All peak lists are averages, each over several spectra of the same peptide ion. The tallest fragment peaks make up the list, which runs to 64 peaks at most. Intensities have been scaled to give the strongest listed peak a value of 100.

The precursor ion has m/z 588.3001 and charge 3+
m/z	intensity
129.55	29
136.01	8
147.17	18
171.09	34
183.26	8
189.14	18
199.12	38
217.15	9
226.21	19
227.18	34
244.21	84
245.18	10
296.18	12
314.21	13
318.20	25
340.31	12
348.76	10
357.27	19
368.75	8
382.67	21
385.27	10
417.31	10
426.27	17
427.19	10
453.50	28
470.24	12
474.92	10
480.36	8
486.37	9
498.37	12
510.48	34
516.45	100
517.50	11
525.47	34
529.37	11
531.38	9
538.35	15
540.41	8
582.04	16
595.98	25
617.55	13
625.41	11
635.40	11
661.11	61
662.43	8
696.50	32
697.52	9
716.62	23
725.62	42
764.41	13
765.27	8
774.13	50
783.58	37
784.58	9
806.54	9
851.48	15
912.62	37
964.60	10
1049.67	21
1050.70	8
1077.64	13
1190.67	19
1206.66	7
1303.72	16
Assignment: ESPESALHESPIELPK
Match probability: 99%
PTMs: none; Elemental formula: C77H123N19O28; Explained intensity: 64%
Peaks accounted for:
516.45	y14+++ or y9-H2O++
244.21	y2
661.11	y12++
774.13	y14++
725.62	y13++
199.12	b2-H2O
783.58	y7
912.62	y8
525.47	y9++
227.18	y2-NH3
696.50	y6
716.62	y13-H2O++
1049.67	y9
357.27	y3
226.21	y2-H2O
189.14	a2
147.17	y1
426.27	b8++
1303.72	y12-NH3
582.04	y10++
851.48	b8
617.55	y11++
314.21	b3
296.18	b3-H2O
340.31	y3-NH3
417.31	b8-H2O++
217.15	b2
486.37	y4
697.52	y6 M+1
784.58	y7 M+1
1050.70	y9 M+1

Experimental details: Taxon: Zea mays. Fragmentation | HCD. The fragment scans are low resolution (about ±0.5 m/z).